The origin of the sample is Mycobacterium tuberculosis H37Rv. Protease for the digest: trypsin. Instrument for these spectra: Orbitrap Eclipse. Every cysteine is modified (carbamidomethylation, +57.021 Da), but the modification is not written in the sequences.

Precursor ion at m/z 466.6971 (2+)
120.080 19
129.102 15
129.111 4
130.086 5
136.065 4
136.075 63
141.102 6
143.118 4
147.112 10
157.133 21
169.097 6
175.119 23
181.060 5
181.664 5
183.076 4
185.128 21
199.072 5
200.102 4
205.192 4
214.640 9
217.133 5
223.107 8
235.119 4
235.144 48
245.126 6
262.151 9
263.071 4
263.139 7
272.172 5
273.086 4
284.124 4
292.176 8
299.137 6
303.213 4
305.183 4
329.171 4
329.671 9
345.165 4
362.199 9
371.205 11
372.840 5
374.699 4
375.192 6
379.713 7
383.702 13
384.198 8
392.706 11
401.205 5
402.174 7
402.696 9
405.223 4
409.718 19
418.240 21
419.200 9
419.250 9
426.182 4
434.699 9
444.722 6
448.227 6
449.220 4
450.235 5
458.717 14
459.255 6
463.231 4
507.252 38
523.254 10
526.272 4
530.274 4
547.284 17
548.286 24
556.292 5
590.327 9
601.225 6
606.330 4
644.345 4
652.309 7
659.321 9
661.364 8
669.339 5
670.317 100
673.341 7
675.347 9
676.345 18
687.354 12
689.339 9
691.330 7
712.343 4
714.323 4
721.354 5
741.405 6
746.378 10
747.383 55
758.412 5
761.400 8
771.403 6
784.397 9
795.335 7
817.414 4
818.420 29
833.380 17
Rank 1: M(ox)DFAM(ox)SAK, strong
Elemental formula: C38H61N9O14S2; Backbone bonds with an ion: 4 of 7; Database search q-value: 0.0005; From protein: Probable acyl-CoA dehydrogenase FadE2 (fadE2, P96831); Protein's organism: Mycobacterium tuberculosis; Precursor neutral mass: 931.380 Da; Residues the ladder does not order: M1-D2, A4-M5, S6-A7
Matched peaks:
Imm-F	120.080
y1-H2O	129.102
y1-NH3	130.086
y1	147.112
b2-CH4SO	199.072
b2	263.071
y3	305.183
precursor-CH4SO^2	434.699
y5-CH4SO	459.255
y5	523.254
y6-H2O	652.309
y6	670.317
y7-CH4SO	721.354
Looks chimeric with: LAAQEGVSR [z=2] - y1 175.119, b2 185.128, y2 262.151, y4 418.240, y5 547.284, y7 746.378, y8 817.414